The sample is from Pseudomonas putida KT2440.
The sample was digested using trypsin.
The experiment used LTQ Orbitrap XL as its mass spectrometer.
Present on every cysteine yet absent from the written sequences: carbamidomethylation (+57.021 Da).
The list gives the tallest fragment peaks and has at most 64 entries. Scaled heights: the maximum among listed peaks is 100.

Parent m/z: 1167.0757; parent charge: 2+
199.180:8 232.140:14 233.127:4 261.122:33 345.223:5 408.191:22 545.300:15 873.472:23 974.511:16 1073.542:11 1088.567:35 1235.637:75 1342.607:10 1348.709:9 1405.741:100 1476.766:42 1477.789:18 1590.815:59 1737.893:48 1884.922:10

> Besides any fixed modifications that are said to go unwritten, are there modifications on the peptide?
Negative.

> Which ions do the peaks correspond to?
232.14: y2 +GR
345.22: y3 +L
545.30: y5 +AE
873.47: y9
974.51: y10 +T
1088.57: y11 +N
1235.64: y12 +F
1348.71: y13 +L
1405.74: y14 +G
1476.77: y15 +A
1590.82: y16 +N
1737.89: y17 +F
1342.61: b12-NH3
233.13: int. PY-CO
261.12: int. PY
408.19: int. PYF

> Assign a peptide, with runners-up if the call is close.
TSPYFFNAGLFNTGSALAELGR (0.99)

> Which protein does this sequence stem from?
Orotate phosphoribosyltransferase (pyrE, Q88C92), residues 30 to 51.

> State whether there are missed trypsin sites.
No site was missed.

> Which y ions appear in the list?
y2, y3, y5, y9, y10, y11, y12, y13, y14, y15, y16 and y17.

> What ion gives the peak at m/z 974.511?
m/z 974.511 corresponds to y10, i.e. the last 10 residues (TGSALAELGR), charge 1+.